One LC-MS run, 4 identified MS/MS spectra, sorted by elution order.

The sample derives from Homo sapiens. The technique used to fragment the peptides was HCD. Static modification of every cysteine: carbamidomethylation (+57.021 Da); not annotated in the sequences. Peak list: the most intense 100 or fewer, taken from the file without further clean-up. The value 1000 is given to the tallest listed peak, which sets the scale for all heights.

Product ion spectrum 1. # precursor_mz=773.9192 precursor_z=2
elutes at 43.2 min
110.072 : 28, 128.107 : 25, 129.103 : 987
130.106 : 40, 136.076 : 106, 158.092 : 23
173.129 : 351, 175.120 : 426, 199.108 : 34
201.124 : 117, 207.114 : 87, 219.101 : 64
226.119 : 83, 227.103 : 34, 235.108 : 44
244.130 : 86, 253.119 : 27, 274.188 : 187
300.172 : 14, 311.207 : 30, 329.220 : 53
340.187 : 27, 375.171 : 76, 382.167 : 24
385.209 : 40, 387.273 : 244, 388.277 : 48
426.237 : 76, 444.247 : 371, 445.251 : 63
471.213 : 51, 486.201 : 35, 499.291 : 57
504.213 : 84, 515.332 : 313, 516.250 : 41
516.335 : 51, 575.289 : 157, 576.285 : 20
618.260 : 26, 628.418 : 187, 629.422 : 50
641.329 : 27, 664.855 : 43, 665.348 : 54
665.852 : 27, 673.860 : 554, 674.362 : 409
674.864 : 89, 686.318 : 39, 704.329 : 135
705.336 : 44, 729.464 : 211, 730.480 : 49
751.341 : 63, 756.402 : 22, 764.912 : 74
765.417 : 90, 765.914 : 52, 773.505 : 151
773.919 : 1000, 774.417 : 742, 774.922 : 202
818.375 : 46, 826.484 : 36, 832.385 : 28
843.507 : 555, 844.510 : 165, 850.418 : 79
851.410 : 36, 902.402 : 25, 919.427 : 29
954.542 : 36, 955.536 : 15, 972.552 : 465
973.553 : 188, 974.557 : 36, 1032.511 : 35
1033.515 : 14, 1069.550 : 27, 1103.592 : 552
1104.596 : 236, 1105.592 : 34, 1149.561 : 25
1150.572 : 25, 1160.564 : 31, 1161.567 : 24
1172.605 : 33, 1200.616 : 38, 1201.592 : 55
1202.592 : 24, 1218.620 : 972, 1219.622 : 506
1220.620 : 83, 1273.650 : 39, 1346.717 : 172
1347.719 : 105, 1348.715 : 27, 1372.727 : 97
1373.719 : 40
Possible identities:
  SIKDMENTLQLVR (near certain, 99%)
Intensity explained: 82%
From protein: ATP-dependent (S)-NAD(P)H-hydrate dehydratase (NAXD, Q8IW45)
Observed mass: 1545.824 Da
Peak assignments: 158.092 is y1-NH3; 173.129 is a2; 175.120 is y1; 201.124 is b2; 244.130 is int(KD); 274.188 is y2; 311.207 is b3-H2O; 329.220 is b3; 375.171 is int(KDM); 387.273 is y3; 388.277 is y3 iso1; 426.237 is b4-H2O; 444.247 is b4; 445.251 is b4 iso1; 504.213 is int(KDME); 515.332 is y4; 516.335 is y4 iso1; 575.289 is b5; 628.418 is y5; 629.422 is y5 iso1; 664.855 is y11-H2O++; 665.348 is y11-NH3++; 665.852 is y11-NH3++ iso1; 673.860 is y11++; 674.362 is y11++ iso1; 674.864 is y11++ iso2; 686.318 is b6-H2O; 704.329 is b6; 705.336 is b6 iso1; 729.464 is y6; 764.912 is precursor-H2O++; 765.417 is precursor-H2O++ iso1; 765.914 is precursor-H2O++ iso2; 773.919 is precursor++; 774.417 is precursor++ iso1; 774.922 is precursor++ iso2; 818.375 is b7; 826.484 is y7-NH3; 843.507 is y7; 844.510 is y7 iso1; 902.402 is b8-NH3; 919.427 is b8; 954.542 is y8-H2O; 972.552 is y8; 973.553 is y8 iso1; 974.557 is y8 iso2; 1032.511 is b9; 1033.515 is b9 iso1; 1103.592 is y9; 1104.596 is y9 iso1; 1105.592 is y9 iso2; 1160.564 is b10; 1161.567 is b10 iso1; 1200.616 is y10-H2O; 1201.592 is y10-NH3; 1202.592 is y10-NH3 iso1; 1218.620 is y10; 1219.622 is y10 iso1; 1220.620 is y10 iso2; 1273.650 is b11; 1346.717 is y11; 1347.719 is y11 iso1; 1348.715 is y11 iso2; 1372.727 is b12; 1373.719 is b12 iso1

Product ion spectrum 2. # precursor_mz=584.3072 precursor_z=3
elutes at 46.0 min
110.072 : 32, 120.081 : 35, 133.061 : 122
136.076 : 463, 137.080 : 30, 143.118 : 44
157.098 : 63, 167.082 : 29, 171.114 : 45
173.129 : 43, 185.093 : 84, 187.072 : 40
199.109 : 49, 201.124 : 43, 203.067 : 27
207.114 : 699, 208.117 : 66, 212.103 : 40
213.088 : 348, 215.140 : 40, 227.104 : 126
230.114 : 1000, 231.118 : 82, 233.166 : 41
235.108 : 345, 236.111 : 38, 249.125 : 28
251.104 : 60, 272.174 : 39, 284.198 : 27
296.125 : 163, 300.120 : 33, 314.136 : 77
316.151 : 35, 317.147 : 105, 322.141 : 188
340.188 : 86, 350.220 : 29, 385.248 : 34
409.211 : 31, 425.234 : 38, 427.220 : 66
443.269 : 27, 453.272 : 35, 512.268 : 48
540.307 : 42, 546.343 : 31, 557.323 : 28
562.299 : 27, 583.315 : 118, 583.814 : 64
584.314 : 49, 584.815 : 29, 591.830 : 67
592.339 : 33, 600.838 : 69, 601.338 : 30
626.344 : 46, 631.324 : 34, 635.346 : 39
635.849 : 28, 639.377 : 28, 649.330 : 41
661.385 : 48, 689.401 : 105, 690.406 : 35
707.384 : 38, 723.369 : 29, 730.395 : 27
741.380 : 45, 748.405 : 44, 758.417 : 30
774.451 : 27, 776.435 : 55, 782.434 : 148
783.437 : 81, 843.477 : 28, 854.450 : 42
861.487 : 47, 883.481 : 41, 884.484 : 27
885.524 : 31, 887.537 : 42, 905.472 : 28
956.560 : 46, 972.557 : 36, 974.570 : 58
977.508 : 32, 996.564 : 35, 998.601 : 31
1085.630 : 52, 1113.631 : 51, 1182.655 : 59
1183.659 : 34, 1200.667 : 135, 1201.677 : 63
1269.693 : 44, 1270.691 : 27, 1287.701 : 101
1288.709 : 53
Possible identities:
  AYSPELIVHPVLDSPN (very likely, 90%)
Intensity explained: 61%
From protein: ATP-dependent (S)-NAD(P)H-hydrate dehydratase (NAXD, Q8IW45)
Observed mass: 1749.900 Da
Peak assignments: 110.072 is H immonium; 133.061 is y1; 136.076 is Y immonium; 137.080 is Y immonium iso1; 157.098 is int(SP-CO); 167.082 is int(SP-H2O); 185.093 is int(SP); 199.109 is int(PE-CO); 203.067 is int(DS); 207.114 is a2; 208.117 is a2 iso1; 212.103 is y2-H2O; 213.088 is y2-NH3; 227.104 is int(PE); 230.114 is y2; 231.118 is y2 iso1; 235.108 is b2; 236.111 is b2 iso1; 251.104 is int(YS); 296.125 is int(SPE-H2O); 300.120 is y3-NH3; 314.136 is int(SPE); 316.151 is int(LDS); 317.147 is y3; 322.141 is b3; 340.188 is int(PEL); 350.220 is int(IVH); 427.220 is int(SPEL); 453.272 is int(PELI); 689.401 is int(PELIVH); 690.406 is int(PELIVH) iso1; 723.369 is y7-H2O; 741.380 is y7; 977.508 is y9

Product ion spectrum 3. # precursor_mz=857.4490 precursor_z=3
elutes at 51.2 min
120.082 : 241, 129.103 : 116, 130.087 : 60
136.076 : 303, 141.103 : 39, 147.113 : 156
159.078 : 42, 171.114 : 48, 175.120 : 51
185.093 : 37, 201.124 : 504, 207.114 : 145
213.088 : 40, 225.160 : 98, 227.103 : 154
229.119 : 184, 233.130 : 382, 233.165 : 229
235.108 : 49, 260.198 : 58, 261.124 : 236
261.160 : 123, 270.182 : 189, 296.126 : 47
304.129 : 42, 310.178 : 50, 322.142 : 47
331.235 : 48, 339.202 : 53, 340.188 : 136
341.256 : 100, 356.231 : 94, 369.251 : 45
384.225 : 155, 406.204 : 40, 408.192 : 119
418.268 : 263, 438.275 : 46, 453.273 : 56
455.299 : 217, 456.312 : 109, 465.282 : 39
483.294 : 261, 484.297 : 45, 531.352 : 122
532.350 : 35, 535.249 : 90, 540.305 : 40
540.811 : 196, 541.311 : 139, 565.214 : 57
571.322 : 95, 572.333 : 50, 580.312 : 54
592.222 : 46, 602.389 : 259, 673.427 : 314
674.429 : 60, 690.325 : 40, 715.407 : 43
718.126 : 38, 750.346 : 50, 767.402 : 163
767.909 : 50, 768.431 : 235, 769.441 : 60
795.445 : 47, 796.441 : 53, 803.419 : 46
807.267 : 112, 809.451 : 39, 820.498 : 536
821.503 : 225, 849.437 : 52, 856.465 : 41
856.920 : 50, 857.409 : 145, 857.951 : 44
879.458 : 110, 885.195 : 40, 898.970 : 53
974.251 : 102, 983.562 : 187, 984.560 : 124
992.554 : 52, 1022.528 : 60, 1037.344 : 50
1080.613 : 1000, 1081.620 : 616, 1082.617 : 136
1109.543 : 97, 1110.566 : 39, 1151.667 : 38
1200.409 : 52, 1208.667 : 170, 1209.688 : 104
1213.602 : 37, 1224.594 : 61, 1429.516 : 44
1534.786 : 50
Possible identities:
  [Acetyl]-RIGVVGGCQEYTGAPYFAAISALK (very likely, 90%)
Intensity explained: 57%
From protein: ATP-dependent (S)-NAD(P)H-hydrate dehydratase (NAXD, Q8IW45)
Observed mass: 2569.325 Da
Peak assignments: 120.082 is F immonium; 129.103 is y1-H2O; 130.087 is y1-NH3; 136.076 is Y immonium; 147.113 is y1; 159.078 is int(TG); 171.114 is int(IG); 201.124 is y4-NH3++; 233.130 is int(PY-CO); 260.198 is y2; 261.124 is int(PY); 270.182 is int(IGV); 304.129 is int(YTG-H2O); 322.142 is int(YTG); 331.235 is y3; 369.251 is int(IGVV); 408.192 is int(PYF); 418.268 is y4; 531.352 is y5; 540.811 is y10++; 541.311 is y10++ iso1; 602.389 is y6; 673.427 is y7; 674.429 is y7 iso1; 820.498 is y8; 821.503 is y8 iso1; 983.562 is y9; 984.560 is y9 iso1; 1080.613 is y10; 1081.620 is y10 iso1; 1082.617 is y10 iso2; 1208.667 is y12

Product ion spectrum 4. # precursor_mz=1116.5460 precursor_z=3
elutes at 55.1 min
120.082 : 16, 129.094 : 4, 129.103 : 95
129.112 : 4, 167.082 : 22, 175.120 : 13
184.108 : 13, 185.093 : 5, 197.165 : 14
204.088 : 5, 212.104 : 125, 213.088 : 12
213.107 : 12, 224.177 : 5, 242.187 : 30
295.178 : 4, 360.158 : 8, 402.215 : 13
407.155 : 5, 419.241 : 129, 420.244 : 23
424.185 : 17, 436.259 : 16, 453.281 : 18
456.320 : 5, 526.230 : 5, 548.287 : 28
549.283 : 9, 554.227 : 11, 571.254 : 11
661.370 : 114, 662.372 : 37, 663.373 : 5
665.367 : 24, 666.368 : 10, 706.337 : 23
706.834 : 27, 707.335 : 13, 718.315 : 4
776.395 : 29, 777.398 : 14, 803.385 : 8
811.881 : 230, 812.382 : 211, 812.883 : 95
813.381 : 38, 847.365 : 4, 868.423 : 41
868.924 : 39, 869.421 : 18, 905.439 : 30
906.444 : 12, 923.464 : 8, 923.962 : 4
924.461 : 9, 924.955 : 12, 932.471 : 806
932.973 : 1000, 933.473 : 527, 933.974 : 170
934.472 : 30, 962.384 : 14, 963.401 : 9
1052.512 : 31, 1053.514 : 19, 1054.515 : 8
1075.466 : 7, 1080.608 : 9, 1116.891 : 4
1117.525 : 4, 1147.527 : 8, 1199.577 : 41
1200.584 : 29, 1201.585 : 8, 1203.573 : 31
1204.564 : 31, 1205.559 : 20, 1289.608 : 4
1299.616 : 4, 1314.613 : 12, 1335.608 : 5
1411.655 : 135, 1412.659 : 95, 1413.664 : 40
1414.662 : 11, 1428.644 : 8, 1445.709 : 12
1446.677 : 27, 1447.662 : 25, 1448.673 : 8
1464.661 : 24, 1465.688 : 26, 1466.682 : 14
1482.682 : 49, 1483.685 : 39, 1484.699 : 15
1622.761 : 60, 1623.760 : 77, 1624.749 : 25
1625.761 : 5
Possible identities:
  [Acetyl]-DNPSYQGIWKPRKIPNPDFFEDLEPFR (very likely, 90%)
Intensity explained: 87%
From protein: Calnexin (CANX, P27824)
Observed mass: 3346.616 Da
Peak assignments: 120.082 is F immonium; 129.112 is R immonium; 167.082 is int(PS-H2O); 175.120 is y1; 184.108 is int(NP-CO); 185.093 is int(PS); 212.104 is int(NP); 213.088 is int(PD); 213.107 is int(NP) iso1; 242.187 is int(KI); 360.158 is int(PDF); 402.215 is y3-NH3; 419.241 is y3; 420.244 is y3 iso1; 424.185 is int(FFE); 453.281 is int(KIPN); 548.287 is y4; 571.254 is int(PNPDF); 661.370 is y5; 662.372 is y5 iso1; 663.373 is y5 iso2; 706.337 is y11++; 706.834 is y11++ iso1; 707.335 is y11++ iso2; 776.395 is y6; 777.398 is y6 iso1; 811.881 is y13++; 812.382 is y13++ iso1; 812.883 is y13++ iso2; 813.381 is y13++ iso3; 868.423 is y14++; 868.924 is y14++ iso1; 869.421 is y14++ iso2; 905.439 is y7; 906.444 is y7 iso1; 923.464 is y15-H2O++; 923.962 is y15-H2O++ iso1; 932.471 is y15++; 932.973 is y15++ iso1; 933.473 is y15++ iso2; 933.974 is y15++ iso3; 1052.512 is y8; 1053.514 is y8 iso1; 1054.515 is y8 iso2; 1199.577 is y9; 1200.584 is y9 iso1; 1201.585 is y9 iso2; 1314.613 is y10; 1411.655 is y11; 1412.659 is y11 iso1; 1413.664 is y11 iso2; 1414.662 is y11 iso3; 1622.761 is y13; 1623.760 is y13 iso1